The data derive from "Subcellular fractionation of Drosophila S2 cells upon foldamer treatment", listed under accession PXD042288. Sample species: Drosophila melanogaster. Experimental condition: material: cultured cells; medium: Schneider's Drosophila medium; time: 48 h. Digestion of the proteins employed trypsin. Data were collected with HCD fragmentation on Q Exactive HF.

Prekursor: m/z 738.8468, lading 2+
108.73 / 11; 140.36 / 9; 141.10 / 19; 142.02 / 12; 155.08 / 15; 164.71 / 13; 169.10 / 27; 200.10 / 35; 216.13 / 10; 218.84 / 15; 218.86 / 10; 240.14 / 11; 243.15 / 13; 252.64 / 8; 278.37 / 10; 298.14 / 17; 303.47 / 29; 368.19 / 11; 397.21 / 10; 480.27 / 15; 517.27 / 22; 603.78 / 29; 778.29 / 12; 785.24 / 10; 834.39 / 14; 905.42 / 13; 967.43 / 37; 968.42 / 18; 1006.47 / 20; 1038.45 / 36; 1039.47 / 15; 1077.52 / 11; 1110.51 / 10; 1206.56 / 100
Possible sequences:
#1 AGAAPAAGADEDAPHR [0.90]
Modifications: none
Chemical formula: C60H93N21O23
Backbone bonds with an ion: 6 of 15
Protein match: Tyrosine--tRNA ligase (TyrRS, Q9VV60)
Protein's organism: Drosophila melanogaster
Order not fixed by the main ion series: A1-A3, G8-D12, A13-R16
Explained peaks: 141.10 (int. AP-CO), 169.10 (int. AP), 200.10 (b3+), 240.14 (int. AAP), 368.19 (b5+), 480.27 (y4+), 603.78 (y12++), 967.43 (y9+), 1038.45 (y10+), 1206.56 (y12+)